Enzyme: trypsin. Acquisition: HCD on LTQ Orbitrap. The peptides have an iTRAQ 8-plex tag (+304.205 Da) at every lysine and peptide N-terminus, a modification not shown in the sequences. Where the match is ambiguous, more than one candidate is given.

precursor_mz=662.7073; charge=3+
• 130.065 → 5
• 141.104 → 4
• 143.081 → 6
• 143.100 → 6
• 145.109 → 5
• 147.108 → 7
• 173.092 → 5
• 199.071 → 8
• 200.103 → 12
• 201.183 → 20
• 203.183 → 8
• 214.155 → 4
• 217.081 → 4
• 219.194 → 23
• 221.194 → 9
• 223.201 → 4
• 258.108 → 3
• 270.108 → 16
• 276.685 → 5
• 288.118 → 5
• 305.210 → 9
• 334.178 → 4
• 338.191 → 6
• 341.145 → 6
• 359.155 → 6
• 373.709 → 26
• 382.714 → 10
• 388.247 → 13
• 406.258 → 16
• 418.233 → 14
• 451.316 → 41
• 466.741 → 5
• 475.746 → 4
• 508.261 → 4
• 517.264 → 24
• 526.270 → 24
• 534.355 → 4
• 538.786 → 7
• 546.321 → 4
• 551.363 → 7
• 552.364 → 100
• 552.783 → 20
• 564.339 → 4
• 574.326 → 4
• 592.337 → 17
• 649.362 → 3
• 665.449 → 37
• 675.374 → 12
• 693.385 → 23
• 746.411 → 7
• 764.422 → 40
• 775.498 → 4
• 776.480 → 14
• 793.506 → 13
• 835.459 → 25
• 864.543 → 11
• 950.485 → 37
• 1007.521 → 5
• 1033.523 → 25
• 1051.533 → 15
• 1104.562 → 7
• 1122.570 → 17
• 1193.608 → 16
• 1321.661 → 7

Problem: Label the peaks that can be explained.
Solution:
  451.316 y1
  552.364 y2
  276.685 y2++
  665.449 y3
  793.506 y4
  864.543 y5
  950.485 b6
  1051.533 b7
  1122.570 b8
  1193.608 b9
  1321.661 b10
  534.355 y2-H2O
  775.498 y4-H2O
  776.480 y4-NH3
  388.247 y4-H2O++
  1033.523 b7-H2O
  1104.562 b8-H2O
  143.081 internal AA
  173.092 internal TA
  200.103 internal AQ
  305.210 tag ion

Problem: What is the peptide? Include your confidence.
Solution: SWTAAETAAQITK 0.99

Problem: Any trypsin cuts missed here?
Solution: Missed cleavages: none.

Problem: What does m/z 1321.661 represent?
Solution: m/z 1321.661 is labelled b10, which refers to the first 10 residues (SWTAAETAAQ), charge 1+.

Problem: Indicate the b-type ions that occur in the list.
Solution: b6, b7, b8, b9 and b10.